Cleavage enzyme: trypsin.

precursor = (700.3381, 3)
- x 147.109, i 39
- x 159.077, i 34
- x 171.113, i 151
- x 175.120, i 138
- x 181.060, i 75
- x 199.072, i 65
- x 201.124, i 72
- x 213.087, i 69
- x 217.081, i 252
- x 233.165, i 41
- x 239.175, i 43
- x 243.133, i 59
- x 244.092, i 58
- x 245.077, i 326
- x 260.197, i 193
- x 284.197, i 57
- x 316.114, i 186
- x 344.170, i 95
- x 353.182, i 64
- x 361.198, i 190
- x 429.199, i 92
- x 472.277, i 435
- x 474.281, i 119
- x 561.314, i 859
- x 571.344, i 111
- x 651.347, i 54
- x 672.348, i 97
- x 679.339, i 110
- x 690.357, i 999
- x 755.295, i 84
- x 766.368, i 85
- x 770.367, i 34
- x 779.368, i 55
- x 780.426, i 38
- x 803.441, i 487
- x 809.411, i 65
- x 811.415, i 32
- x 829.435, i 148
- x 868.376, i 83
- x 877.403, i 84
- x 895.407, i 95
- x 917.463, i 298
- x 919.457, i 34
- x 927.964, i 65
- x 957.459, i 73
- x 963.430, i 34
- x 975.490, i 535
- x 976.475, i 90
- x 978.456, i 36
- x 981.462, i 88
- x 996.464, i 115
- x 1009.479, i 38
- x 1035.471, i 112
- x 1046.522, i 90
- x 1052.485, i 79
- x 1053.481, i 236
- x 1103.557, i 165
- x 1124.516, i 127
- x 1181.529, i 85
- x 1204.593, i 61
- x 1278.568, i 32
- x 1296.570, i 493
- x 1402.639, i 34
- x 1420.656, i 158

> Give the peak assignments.
175.120 = y1 +R, 361.198 = y2 +W, 474.281 = y3 +I, 561.314 = y4 +S, 690.357 = y5 +E, 803.441 = y6 +L, 975.490 = y8 +GD, 1046.522 = y9 +A, 1103.557 = y10 +G, 1204.593 = y11 +T, 1420.656 = y13 +SE, 779.368 = y14 2+ +H, 927.964 = y17 2+ +ALL, 245.077 = b2 +DE, 316.114 = b3 +A, 429.199 = b4 +L, 679.339 = b6 +LH, 766.368 = b7 +S, 895.407 = b8 +E, 996.464 = b9 +T, 1053.481 = b10 +G, 1124.516 = b11 +A, 1181.529 = b12 +G, 1296.570 = b13 +D, 344.170 = y2-NH3, 672.348 = y5-H2O, 770.367 = y14-H2O 2+, 919.457 = y17-NH3 2+, 877.403 = b8-H2O, 978.456 = b9-H2O, 1035.471 = b10-H2O, 1278.568 = b13-H2O, 217.081 = a2, 651.347 = a6, 159.077 = internal TG, 201.124 = internal SI, 243.133 = internal LE, 244.092 = internal AGD

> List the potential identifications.
DEALLHSETGAGDLESIWR (0.99)